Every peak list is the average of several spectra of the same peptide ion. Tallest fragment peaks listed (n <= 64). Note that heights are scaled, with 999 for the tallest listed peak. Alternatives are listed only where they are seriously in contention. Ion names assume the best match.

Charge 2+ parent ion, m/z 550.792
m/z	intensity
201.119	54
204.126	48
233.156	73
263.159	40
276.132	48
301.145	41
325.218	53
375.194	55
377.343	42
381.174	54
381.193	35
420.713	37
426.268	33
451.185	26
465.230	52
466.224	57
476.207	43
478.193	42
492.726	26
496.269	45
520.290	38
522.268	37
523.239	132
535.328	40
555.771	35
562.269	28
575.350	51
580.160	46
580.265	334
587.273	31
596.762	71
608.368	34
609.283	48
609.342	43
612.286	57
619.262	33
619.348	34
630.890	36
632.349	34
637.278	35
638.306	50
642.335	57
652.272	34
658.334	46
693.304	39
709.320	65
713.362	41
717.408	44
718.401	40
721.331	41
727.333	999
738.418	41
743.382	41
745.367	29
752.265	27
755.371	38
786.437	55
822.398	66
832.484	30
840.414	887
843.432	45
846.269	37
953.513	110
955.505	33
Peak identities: y7 (727.33), y8 (840.41), y6 (580.27), y5 (523.24), y8-H2O (822.40), y7-H2O (709.32), y4 (466.22), LFGG internal (375.19), y3-H2O (301.15), y8++ (420.71)
Peptide candidates: {"FLLFGGFDGK": "confident, 99%"}
Modified residues: none; Molecular formula: C55H77N11O13; Monoisotopic mass: 1099.5702 Da; Backbone bonds with an ion: 5 of 9; Order not fixed by the main ion series: F1-L2, F7-K10

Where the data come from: Sample origin: Zea mays. For these spectra the fragmentation method was CID.